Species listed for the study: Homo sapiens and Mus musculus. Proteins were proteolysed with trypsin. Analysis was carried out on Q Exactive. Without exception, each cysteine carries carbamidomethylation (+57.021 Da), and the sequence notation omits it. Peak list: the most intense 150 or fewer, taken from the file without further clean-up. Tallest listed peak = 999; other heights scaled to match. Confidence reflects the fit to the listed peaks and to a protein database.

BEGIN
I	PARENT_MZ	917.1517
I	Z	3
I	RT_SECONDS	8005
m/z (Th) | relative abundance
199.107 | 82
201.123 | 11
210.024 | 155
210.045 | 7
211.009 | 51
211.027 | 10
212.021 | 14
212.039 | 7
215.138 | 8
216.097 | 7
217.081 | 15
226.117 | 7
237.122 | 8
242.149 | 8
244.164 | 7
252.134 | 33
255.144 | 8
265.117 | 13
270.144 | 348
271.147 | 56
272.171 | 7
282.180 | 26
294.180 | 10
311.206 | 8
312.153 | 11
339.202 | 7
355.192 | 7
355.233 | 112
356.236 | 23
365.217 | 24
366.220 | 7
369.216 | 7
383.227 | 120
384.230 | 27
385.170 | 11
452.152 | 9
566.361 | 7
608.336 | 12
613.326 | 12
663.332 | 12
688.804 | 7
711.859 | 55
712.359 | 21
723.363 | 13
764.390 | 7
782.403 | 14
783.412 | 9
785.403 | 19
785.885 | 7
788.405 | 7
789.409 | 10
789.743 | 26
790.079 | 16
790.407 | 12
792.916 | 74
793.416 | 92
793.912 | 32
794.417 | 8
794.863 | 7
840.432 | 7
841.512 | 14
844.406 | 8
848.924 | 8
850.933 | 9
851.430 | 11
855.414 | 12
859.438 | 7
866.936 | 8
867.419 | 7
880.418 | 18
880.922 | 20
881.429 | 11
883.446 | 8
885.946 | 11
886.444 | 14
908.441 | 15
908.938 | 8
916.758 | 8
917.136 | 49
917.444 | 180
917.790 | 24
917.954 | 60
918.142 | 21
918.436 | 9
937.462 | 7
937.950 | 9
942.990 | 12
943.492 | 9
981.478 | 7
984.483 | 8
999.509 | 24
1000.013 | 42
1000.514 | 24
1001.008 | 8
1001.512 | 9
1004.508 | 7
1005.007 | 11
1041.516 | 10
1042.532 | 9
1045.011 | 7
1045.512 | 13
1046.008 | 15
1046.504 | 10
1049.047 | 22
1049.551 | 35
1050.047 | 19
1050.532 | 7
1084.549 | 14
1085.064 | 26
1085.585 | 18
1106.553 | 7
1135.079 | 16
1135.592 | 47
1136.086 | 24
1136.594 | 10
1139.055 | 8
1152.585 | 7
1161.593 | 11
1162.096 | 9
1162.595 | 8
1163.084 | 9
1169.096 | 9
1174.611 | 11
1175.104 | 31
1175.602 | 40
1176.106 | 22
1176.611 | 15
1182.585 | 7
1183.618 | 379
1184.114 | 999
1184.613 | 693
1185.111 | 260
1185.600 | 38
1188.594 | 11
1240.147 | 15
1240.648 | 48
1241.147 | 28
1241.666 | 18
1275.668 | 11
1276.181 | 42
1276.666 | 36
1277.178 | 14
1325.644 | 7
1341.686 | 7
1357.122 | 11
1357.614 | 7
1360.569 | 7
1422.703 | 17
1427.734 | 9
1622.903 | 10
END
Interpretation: TPAIPTAVNLADSRTPAAAAAMN[+0.9840]LASPR
Est. probability: 35%
Next best: -
Measured neutral mass: 2748.433 Da
Ion assignments: 199.107 (b_2); 242.149 (a_3); 252.134 (b_3-18); 255.144 (y_2-17); 270.144 (b_3); 271.147 (b_3 13C); 272.171 (y_2); 365.217 (b_4-18); 366.220 (b_4-18 13C); 369.216 (int. PTAV); 383.227 (b_4); 384.230 (b_4 13C); 663.332 (y_14-17^2); 789.409 (y_7); 793.416 (y_16^2); 793.912 (y_16^2 13C); 794.417 (y_16^2 13C2); 850.933 (y_17^2); 851.430 (y_17^2 13C); 886.444 (y_18^2); 942.990 (y_19^2); 943.492 (y_19^2 13C); 984.483 (y_10-18); 1000.013 (y_20^2); 1000.514 (y_20^2 13C); 1001.008 (y_20^2 13C2); 1001.512 (y_20^2 13C3); 1049.551 (y_21^2); 1050.047 (y_21^2 13C); 1085.064 (y_22^2); 1135.592 (y_23^2); 1136.086 (y_23^2 13C); 1136.594 (y_23^2 13C2); 1175.104 (y_24-18^2); 1175.602 (y_24-18^2 13C); 1176.106 (y_24-18^2 13C2); 1176.611 (y_24-18^2 13C3); 1184.114 (y_24^2); 1184.613 (y_24^2 13C); 1185.111 (y_24^2 13C2); 1240.648 (y_25^2); 1241.147 (y_25^2 13C); 1276.181 (y_26^2); 1325.644 (y_14-17)